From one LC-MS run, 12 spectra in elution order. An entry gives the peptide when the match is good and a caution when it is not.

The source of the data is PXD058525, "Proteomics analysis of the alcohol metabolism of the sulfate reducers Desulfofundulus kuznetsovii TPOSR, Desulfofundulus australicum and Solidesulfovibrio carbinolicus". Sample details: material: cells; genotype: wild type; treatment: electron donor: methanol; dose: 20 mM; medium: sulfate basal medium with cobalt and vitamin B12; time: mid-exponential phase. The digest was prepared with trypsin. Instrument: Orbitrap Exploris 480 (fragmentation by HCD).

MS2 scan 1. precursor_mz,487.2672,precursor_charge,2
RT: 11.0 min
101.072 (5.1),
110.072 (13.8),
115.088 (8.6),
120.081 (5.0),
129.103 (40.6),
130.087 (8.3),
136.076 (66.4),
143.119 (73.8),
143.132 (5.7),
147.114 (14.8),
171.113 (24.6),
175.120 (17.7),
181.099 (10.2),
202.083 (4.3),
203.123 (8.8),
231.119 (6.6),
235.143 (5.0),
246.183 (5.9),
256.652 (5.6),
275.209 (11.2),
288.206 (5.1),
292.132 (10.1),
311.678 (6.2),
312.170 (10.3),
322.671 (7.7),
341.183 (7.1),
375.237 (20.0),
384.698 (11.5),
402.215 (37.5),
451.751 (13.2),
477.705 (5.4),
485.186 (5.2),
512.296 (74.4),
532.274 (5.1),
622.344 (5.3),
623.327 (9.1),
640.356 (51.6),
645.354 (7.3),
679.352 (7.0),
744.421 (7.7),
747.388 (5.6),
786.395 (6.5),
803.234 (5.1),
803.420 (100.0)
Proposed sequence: AVYQHSLR, probability 99%
Elemental formula: C43H68N14O12
Neutral mass: 972.520 Da
Interpreted peaks:
175.120 → y1
288.206 → y2
375.237 → y3
512.296 → y4
256.652 → y4(2+)
640.356 → y5
803.420 → y6
402.215 → y6(2+)
451.751 → y7(2+)
171.113 → b2
622.344 → y5-H2O
623.327 → y5-NH3
311.678 → y5-H2O(2+)
312.170 → y5-NH3(2+)
786.395 → y6-NH3
143.119 → a2
292.132 → int. YQ
101.072 → imm. Q
110.072 → imm. H
136.076 → imm. Y

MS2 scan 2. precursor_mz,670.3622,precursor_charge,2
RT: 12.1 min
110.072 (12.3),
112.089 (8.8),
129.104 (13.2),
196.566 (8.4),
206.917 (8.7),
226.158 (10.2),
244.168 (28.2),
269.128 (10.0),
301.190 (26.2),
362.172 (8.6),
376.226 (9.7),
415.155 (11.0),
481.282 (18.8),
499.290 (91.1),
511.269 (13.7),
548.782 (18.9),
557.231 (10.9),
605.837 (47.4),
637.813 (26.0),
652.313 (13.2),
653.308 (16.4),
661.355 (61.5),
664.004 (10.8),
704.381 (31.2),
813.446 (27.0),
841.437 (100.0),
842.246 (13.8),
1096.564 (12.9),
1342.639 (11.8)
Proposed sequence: ERYAALHPTGPK, probability 90%
Elemental formula: C60H94N18O17
Neutral mass: 1338.710 Da
Interpreted peaks:
244.168 → y2
301.190 → y3
499.290 → y5
605.837 → y11(2+)
704.381 → b6
841.437 → b7
1096.564 → b10
548.782 → b10(2+)
129.104 → y1-H2O
226.158 → y2-H2O
481.282 → y5-H2O
269.128 → b2-NH3
511.269 → b9-H2O(2+)
813.446 → a7
661.355 → precursor-H2O(2+)
110.072 → imm. H
112.089 → imm. R-NH3

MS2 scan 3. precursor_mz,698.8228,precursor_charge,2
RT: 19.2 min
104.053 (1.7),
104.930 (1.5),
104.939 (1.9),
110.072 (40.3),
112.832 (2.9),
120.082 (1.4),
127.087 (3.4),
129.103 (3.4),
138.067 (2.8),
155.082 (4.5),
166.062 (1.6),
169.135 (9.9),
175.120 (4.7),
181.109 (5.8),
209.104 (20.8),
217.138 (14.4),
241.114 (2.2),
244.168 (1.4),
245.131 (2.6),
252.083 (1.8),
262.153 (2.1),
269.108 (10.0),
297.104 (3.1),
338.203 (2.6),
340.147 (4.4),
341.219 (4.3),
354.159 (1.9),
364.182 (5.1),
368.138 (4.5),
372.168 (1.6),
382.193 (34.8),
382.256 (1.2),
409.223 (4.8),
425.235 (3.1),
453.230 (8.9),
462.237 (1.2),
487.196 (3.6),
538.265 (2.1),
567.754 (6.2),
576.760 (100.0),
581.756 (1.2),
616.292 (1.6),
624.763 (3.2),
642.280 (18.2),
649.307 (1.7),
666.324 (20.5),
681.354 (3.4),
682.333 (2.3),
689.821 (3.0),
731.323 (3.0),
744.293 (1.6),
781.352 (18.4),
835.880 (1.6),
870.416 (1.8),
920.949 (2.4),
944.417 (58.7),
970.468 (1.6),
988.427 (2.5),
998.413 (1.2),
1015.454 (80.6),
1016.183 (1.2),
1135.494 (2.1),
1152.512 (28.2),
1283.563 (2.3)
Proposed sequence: IMHAYDQEFSR, probability 99%
Elemental formula: C61H89N17O19S
Neutral mass: 1395.631 Da
Interpreted peaks:
175.120 → y1
262.153 → y2
409.223 → y3
538.265 → y4
666.324 → y5
781.352 → y6
944.417 → y7
1015.454 → y8
1152.512 → y9
576.760 → y9(2+)
1283.563 → y10
642.280 → y10(2+)
245.131 → b2
382.193 → b3
453.230 → b4
616.292 → b5
731.323 → b6
988.427 → b8
1135.494 → b9
567.754 → y9-H2O(2+)
364.182 → b3-H2O
217.138 → a2
425.235 → a4
689.821 → precursor-H2O(2+)
181.109 → int. HA-CO
209.104 → int. HA
241.114 → int. MH-CO
269.108 → int. MH
340.147 → int. MHA
372.168 → int. HAY
487.196 → int. HAYD
104.053 → imm. M
110.072 → imm. H
120.082 → imm. F

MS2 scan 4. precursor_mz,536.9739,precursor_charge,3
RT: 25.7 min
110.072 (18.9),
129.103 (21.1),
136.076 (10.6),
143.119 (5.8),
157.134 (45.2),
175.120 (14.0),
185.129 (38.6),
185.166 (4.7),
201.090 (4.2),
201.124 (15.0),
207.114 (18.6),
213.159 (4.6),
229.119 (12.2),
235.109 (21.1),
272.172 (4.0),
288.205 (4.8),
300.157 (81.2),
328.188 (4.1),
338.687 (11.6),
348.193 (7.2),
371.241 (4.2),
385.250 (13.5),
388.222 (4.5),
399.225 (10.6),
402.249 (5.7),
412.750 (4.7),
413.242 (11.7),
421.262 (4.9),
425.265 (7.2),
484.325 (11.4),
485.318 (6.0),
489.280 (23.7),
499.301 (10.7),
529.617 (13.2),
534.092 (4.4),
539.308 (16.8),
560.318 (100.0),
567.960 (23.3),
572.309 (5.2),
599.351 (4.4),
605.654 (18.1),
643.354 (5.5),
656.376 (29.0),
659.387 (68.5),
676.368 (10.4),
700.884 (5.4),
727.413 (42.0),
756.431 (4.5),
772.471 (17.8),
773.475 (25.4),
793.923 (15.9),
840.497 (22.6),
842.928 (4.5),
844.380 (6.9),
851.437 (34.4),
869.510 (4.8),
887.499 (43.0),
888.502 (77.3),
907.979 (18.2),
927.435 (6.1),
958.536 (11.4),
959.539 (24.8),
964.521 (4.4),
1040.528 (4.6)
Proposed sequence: PKTILIVDDDPNIR, probability 90%
Elemental formula: C71H121N19O23
Neutral mass: 1607.900 Da
Interpreted peaks:
175.120 → y1
288.205 → y2
402.249 → y3
499.301 → y4
844.380 → y7
756.431 → y13(2+)
Probable second peptide in the scan: LADLVASNLR (2+, m/z 536.31): b2 185.129, b3 300.157, b4 413.242, y4 489.280, y5 560.318, y6 659.387, y7 772.471, y8 887.499, y9 958.536

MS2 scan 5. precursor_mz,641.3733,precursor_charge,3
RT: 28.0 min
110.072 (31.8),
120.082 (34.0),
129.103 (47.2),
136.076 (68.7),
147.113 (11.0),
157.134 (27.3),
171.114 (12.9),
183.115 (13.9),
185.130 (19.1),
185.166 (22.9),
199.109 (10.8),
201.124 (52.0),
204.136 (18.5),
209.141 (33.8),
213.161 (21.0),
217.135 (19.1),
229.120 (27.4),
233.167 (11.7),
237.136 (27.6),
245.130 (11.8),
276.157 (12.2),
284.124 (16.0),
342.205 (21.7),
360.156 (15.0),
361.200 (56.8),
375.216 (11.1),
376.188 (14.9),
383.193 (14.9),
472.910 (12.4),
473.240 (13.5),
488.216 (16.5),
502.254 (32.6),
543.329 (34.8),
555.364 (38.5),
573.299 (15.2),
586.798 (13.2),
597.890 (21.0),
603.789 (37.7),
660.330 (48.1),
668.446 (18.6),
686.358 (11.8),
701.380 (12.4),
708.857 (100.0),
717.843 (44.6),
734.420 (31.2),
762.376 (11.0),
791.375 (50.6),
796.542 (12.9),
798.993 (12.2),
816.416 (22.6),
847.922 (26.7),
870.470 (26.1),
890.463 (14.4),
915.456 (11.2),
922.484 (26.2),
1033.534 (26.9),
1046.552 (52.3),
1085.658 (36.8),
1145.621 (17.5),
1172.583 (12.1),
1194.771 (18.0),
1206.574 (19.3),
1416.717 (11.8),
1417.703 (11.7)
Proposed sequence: PTQTQATPTSIKLPVALR, probability 90%
Elemental formula: C85H148N24O26
Neutral mass: 1921.098 Da
Interpreted peaks:
555.364 → y5
668.446 → y6
796.542 → y7
1194.771 → y11
597.890 → y11(2+)
199.109 → b2
171.114 → a2
Probable second peptide in the scan: LASLKGNGEYIPFDQIDKAPEEK (4+, m/z 641.34): y1 147.113, b2 185.130, y2 276.157, y4 502.254, y7 816.416, b9 870.470, b10 1033.534, y10 1172.583

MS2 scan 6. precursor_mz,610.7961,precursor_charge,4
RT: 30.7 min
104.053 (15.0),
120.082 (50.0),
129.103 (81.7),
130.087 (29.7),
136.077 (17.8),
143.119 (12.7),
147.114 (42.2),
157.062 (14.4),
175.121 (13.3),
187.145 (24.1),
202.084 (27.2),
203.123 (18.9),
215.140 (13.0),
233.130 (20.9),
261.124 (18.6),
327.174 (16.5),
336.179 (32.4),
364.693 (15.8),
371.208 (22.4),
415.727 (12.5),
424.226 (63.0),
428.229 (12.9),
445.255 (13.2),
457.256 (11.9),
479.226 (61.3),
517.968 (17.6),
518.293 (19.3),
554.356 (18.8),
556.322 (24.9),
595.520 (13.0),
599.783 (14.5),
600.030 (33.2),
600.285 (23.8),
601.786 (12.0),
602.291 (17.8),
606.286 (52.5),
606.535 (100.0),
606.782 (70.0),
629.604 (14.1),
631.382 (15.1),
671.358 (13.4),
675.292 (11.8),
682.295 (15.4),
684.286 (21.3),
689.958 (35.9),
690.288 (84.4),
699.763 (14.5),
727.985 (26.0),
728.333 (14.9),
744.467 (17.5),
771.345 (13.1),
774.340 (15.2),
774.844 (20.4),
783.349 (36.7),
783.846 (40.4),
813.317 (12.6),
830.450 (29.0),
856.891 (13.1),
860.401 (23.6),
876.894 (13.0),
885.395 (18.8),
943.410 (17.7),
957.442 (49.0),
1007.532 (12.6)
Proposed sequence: SNPYIFFKEEEVPGGFAHDEK, probability 60%
Neutral mass: 2439.155 Da
Interpreted peaks:
147.114 → y1
860.401 → y8
957.442 → y9
479.226 → y9(2+)
202.084 → b2
129.103 → y1-H2O
130.087 → y1-NH3
728.333 → y6-H2O
606.286 → precursor-H2O(4+)
606.535 → precursor-NH3(4+)
424.226 → int. YIF
120.082 → imm. F
136.077 → imm. Y
606.782 → precursor-NH3(4+) M+1

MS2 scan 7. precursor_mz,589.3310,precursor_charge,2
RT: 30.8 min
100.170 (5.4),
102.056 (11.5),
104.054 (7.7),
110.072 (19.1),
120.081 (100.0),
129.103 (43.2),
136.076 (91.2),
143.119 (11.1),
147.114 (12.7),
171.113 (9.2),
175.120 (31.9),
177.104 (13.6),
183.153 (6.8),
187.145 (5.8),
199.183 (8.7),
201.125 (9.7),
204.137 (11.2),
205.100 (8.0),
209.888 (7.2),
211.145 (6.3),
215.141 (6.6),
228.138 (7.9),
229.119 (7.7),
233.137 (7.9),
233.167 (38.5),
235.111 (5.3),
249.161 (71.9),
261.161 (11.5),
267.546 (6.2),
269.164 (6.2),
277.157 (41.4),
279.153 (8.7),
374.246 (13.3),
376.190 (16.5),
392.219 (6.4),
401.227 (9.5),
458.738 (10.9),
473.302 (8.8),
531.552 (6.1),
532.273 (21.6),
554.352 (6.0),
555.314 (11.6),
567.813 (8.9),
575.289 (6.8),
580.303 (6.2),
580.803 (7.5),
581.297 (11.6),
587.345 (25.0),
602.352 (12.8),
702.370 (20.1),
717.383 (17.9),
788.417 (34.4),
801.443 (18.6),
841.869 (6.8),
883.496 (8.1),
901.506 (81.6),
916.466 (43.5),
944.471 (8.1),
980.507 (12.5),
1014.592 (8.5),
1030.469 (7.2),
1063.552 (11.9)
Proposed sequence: YLLADEVGLGK, probability 99%
Elemental formula: C54H88N12O17
Neutral mass: 1176.647 Da
Interpreted peaks:
147.114 → y1
204.137 → y2
374.246 → y4
473.302 → y5
602.352 → y6
717.383 → y7
788.417 → y8
901.506 → y9
1014.592 → y10
277.157 → b2
129.103 → y1-H2O
883.496 → y9-H2O
249.161 → a2
228.138 → int. GLG
102.056 → imm. E
136.076 → imm. Y

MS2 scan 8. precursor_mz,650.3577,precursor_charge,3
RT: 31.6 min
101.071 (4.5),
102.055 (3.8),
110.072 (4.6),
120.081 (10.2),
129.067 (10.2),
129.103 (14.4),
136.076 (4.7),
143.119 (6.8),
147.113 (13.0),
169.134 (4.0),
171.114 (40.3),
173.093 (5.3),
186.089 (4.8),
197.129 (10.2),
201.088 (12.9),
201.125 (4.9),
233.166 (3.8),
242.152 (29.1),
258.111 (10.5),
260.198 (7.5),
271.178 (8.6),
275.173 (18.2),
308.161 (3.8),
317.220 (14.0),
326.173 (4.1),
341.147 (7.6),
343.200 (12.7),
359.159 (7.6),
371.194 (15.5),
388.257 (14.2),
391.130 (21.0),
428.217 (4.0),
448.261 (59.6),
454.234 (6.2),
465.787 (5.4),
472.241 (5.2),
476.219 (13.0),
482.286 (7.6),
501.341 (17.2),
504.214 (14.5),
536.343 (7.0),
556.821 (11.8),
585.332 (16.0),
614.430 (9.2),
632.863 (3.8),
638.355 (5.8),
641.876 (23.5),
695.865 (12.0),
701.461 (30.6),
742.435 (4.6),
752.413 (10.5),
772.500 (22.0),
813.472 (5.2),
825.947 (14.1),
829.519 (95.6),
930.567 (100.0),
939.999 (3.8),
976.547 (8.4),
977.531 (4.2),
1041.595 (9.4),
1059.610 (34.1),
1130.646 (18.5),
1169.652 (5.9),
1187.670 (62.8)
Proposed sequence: AGGLFIDNGKYAFLHAVR, probability 90%
Elemental formula: C91H137N25O23
Neutral mass: 1948.051 Da
Interpreted peaks:
482.286 → y4
742.435 → y6
813.472 → y7
976.547 → y8
638.355 → y11(2+)
695.865 → y12(2+)
752.413 → y13(2+)
825.947 → y14(2+)
129.067 → b2
186.089 → b3
101.071 → a2
110.072 → imm. H
120.081 → imm. F
136.076 → imm. Y
Probable second peptide in the scan: IGAETGASILLGAK (2+, m/z 650.88): y1 147.113, b2 171.114, b3 242.152, y3 275.173, b4 371.194, y4 388.257, b5 472.241, y5 501.341, y6 614.430, y7 701.461, y8 772.500, y9 829.519, y10 930.567, y11 1059.610, y12 1130.646, y13 1187.670

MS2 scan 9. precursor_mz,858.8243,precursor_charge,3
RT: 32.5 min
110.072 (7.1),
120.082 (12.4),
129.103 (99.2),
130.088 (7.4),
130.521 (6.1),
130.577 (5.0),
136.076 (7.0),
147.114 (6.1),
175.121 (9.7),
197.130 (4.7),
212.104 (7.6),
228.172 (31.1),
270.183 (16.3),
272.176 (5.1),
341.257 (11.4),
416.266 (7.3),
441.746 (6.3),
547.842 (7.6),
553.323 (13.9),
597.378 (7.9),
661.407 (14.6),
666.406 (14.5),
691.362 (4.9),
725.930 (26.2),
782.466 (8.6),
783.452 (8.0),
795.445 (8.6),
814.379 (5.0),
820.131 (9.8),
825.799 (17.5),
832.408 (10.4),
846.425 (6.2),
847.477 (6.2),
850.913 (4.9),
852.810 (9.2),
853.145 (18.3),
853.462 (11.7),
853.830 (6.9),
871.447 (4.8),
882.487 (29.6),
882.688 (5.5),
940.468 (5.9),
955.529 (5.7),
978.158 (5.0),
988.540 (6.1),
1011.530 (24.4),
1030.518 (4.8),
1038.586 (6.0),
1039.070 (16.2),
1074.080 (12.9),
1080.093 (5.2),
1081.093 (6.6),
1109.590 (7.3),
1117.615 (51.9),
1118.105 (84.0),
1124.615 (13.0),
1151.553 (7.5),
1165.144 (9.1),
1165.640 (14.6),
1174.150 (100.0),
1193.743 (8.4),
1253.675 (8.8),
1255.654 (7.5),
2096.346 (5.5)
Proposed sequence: VKLSATARPVAVQELESELHQLR, probability 99%
Elemental formula: C112H192N34O35
Neutral mass: 2573.451 Da
Interpreted peaks:
175.121 → y1
416.266 → y3
553.323 → y4
666.406 → y5
795.445 → y6
882.487 → y7
441.746 → y7(2+)
1011.530 → y8
1124.615 → y9
691.362 → y11(2+)
1074.080 → y19(2+)
1117.615 → y20(2+)
1174.150 → y21(2+)
825.799 → y22(3+)
228.172 → b2
341.257 → b3
547.842 → b11(2+)
1193.743 → b12
597.378 → b12(2+)
661.407 → b13(2+)
725.930 → b14(2+)
782.466 → b15(2+)
1080.093 → b20(2+)
1165.144 → y21-H2O(2+)
1165.640 → y21-NH3(2+)
852.810 → precursor-H2O(3+)
853.145 → precursor-NH3(3+)
197.130 → int. PV
270.183 → int. VAV
110.072 → imm. H

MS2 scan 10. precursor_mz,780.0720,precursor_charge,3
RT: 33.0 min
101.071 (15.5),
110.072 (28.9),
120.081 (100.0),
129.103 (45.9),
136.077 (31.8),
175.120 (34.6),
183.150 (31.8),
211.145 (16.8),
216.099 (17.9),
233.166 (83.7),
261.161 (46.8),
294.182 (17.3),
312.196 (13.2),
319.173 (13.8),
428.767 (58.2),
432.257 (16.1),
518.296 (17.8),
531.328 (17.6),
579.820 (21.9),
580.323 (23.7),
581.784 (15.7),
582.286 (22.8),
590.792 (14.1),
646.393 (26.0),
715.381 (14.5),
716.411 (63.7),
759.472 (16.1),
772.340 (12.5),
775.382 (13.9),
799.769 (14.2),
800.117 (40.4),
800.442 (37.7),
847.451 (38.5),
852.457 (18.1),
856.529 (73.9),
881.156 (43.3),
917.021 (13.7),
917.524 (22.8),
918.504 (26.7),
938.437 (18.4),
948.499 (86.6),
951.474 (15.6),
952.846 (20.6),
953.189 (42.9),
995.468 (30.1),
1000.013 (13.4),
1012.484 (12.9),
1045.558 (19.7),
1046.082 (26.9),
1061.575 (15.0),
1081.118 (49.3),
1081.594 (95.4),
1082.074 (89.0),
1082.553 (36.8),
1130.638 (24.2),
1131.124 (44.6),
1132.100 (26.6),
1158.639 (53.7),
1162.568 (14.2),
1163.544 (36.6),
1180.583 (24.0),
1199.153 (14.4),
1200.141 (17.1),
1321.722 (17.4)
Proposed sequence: QQGLDHLYGPAPITMGQVIGSR, probability 90%
Elemental formula: C102H164N30O31S
Neutral mass: 2337.194 Da
Interpreted peaks:
175.120 → y1
319.173 → y3
432.257 → y4
531.328 → y5
716.411 → y7
847.451 → y8
948.499 → y9
1061.575 → y10
1158.639 → y11
579.820 → y11(2+)
1012.484 → b9
1180.583 → b11
590.792 → b11(2+)
1082.553 → b21(2+)
775.382 → b7-NH3
938.437 → b8-NH3
995.468 → b9-NH3
1162.568 → b11-H2O
1163.544 → b11-NH3
581.784 → b11-H2O(2+)
582.286 → b11-NH3(2+)
101.071 → a1
294.182 → int. PIT-H2O
312.196 → int. PIT
110.072 → imm. H
136.077 → imm. Y
580.323 → y11(2+) M+1
Probable second peptide in the scan: FLSQPFHVAEQFTGRPGVYVPLKETIR (4+, m/z 779.93): b2 261.161, y4 518.296, y5 646.393, y6 759.472, y7 856.529

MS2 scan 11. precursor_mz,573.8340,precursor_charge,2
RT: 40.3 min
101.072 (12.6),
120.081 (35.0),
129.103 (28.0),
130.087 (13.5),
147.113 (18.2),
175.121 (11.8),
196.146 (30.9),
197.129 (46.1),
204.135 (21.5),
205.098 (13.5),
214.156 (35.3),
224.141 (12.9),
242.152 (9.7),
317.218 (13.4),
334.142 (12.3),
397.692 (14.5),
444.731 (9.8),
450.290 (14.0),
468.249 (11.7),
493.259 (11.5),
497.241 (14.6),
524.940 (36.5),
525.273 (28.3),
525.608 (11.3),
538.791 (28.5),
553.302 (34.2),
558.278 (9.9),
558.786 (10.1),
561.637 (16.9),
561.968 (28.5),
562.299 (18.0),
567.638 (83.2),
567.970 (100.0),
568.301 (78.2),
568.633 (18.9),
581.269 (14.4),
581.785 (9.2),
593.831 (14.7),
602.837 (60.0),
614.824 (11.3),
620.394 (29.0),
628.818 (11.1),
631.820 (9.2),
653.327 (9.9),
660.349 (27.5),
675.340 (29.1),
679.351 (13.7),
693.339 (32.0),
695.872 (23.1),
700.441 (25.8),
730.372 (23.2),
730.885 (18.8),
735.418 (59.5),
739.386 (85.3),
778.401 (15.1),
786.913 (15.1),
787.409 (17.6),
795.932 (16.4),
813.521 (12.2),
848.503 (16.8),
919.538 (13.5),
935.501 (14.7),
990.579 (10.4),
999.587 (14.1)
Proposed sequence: FGELGLELLR, probability 90%
Elemental formula: C53H87N13O15
Neutral mass: 1145.653 Da
Interpreted peaks:
175.121 → y1
700.441 → y6
813.521 → y7
999.587 → y9
205.098 → b2
334.142 → b3
120.081 → imm. F
Probable second peptide in the scan: FPNEAGLAAIDGLFKR (3+, m/z 573.64): y5 620.394, y6 735.418, y7 848.503, y8 919.538, y9 990.579

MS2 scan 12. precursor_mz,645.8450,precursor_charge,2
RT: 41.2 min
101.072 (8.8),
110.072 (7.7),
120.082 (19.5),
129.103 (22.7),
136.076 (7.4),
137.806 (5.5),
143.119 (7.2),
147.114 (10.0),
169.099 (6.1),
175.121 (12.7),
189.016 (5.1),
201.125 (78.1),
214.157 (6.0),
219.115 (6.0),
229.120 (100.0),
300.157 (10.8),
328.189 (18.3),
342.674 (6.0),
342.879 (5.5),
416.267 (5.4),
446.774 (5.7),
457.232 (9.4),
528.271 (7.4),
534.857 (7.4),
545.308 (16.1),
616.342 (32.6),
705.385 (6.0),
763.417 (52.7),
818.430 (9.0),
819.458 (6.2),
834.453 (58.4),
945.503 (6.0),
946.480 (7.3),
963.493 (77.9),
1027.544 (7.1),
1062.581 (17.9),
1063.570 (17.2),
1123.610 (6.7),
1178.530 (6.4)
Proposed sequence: DLVEAFAEQIR, probability 99%
Elemental formula: C57H91N15O19
Neutral mass: 1289.675 Da
Interpreted peaks:
175.121 → y1
416.267 → y3
545.308 → y4
616.342 → y5
763.417 → y6
834.453 → y7
963.493 → y8
229.120 → b2
328.189 → b3
457.232 → b4
528.271 → b5
946.480 → y8-NH3
201.125 → a2
219.115 → int. AF
300.157 → int. VEA
101.072 → imm. Q
120.082 → imm. F